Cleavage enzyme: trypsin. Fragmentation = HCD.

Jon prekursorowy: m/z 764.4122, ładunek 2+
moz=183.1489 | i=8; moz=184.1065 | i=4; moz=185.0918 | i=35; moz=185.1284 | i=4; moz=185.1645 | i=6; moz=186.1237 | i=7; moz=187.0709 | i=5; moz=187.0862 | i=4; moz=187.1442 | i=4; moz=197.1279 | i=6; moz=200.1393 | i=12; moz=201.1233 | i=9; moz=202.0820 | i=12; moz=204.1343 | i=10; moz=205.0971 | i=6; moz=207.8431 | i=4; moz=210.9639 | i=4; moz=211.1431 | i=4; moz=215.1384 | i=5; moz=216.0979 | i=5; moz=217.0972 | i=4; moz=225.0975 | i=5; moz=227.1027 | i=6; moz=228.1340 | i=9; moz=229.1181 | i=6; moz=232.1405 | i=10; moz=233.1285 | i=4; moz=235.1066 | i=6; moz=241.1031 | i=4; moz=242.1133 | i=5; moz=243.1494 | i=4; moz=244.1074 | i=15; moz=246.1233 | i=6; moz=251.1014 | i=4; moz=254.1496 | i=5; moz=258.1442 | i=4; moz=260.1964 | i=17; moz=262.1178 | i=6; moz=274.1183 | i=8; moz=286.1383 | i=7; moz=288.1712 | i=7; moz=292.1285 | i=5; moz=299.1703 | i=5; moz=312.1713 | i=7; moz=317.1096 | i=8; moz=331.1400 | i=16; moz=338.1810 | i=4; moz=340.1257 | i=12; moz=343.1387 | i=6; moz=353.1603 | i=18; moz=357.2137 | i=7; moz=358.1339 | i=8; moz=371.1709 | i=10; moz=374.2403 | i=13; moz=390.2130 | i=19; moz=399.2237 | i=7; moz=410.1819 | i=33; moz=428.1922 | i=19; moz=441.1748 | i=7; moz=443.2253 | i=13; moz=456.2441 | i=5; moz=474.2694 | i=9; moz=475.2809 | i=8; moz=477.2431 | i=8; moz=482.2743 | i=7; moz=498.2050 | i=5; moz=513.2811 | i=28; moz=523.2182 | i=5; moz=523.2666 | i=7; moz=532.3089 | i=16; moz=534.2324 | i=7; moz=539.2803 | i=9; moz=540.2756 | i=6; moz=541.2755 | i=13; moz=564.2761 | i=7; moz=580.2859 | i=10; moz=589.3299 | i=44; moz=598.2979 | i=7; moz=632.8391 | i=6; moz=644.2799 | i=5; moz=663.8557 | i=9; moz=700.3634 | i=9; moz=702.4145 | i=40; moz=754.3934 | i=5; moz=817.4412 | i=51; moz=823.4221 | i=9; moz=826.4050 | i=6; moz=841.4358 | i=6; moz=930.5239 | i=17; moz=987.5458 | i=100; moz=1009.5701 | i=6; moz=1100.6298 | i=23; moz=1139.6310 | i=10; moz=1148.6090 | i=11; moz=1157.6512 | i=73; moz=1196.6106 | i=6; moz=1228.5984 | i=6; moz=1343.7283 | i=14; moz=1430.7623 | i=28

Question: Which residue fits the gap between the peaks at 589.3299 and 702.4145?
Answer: With a residue mass of 113.0841, leucine or isoleucine (L/I) matches the gap of 113.0846.

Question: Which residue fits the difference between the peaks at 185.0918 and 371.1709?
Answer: The residue mass of tryptophan (W) is 186.0793, which matches the gap of 186.0791.

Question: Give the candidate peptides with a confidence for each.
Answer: PSWGLGIDLGGTNIK (confidence 99%)

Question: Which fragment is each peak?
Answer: 260.1964 y2+ | 374.2403 y3+ | 532.3089 y5+ | 589.3299 y6+ | 702.4145 y7+ | 817.4412 y8+ | 930.5239 y9+ | 987.5458 y10+ | 1100.6298 y11+ | 1157.6512 y12+ | 1343.7283 y13+ | 1430.7623 y14+ | 185.0918 b2+ | 371.1709 b3+ | 428.1922 b4+ | 541.2755 b5+ | 598.2979 b6+ | 826.4050 b8+ | 357.2137 y3-NH3+ | 1139.6310 y12-H2O+ | 663.8557 y13-NH3++ | 353.1603 b3-H2O+ | 410.1819 b4-H2O+ | 523.2666 b5-H2O+ | 580.2859 b6-H2O+ | 513.2811 a5+ | 200.1393 internal NI-CO | 201.1233 internal ID-CO | 216.0979 internal TN | 228.1340 internal NI | 229.1181 internal ID | 244.1074 internal WG | 246.1233 internal SW-CO | 274.1183 internal SW | 286.1383 internal GID | 331.1400 internal SWG | 399.2237 internal LGID

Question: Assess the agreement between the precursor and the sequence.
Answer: Expected m/z 764.4119; deviation +0.4 ppm.